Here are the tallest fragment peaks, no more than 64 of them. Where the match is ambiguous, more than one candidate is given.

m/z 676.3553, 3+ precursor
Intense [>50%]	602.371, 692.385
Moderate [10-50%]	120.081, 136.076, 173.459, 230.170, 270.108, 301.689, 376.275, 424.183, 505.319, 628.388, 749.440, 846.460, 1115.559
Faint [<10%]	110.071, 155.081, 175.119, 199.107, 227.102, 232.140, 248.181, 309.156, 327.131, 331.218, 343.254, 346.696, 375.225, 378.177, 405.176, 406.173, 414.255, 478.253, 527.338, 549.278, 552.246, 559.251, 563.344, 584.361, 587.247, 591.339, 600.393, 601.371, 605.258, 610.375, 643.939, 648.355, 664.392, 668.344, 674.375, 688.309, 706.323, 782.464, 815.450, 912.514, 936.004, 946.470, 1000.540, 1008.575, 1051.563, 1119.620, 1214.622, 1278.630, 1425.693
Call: (+229.16)-TM(+15.99)LTPGPGDYFPEK(+229.16)
Conf.: 99%
PTMs: a TMT 6/10/11-plex tag on the N-terminus, oxidation on M2 and a TMT 6/10/11-plex tag on K14; Molecular formula: C87[13C]8H145N17[15N]2O27S; Theoretical neutral mass: 2026.0487 Da; Precursor error: -2.3 ppm; Explained intensity: 82%; From protein: Ciliary microtubule associated protein 1A (CIMAP1A, Q96PU9); Organism: Homo sapiens; Observed mass: 2026.044 Da; Residues the ladder does not order: P5-G6, P7-G8
Ions assigned: 376.275 -> y1, 505.319 -> y2, 602.371 -> y3, 301.689 -> y3 2+, 749.440 -> y4, 375.225 -> y4 2+, 668.344 -> y10 2+, 331.218 -> b1, 478.253 -> b2, 591.339 -> b3, 692.385 -> b4, 846.460 -> b6, 1000.540 -> b8, 1115.559 -> b9, 1278.630 -> b10, 1425.693 -> b11, 584.361 -> y3-H2O, 414.255 -> b2-CH4SO, 527.338 -> b3-CH4SO, 628.388 -> b4-CH4SO, 674.375 -> b4-H2O, 782.464 -> b6-CH4SO, 1051.563 -> b9-CH4SO, 1214.622 -> b10-CH4SO, 563.344 -> a3, 664.392 -> a4, 155.081 -> internal PG, 199.107 -> internal TP, 227.102 -> internal PE, 270.108 -> internal PGD, 309.156 -> internal PGPG, 327.131 -> internal GPGD, 424.183 -> internal PGPGD, 587.247 -> internal PGPGDY, 120.081 -> imm(F), 136.076 -> imm(Y), 230.170 -> cleaved tag

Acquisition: The specimen is from Homo sapiens. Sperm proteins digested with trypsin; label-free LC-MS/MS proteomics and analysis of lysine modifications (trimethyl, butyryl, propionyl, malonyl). Sample details: material: sperm from semen; clinical group: normal. Digestion was done with trypsin. Setup: Orbitrap Fusion, HCD.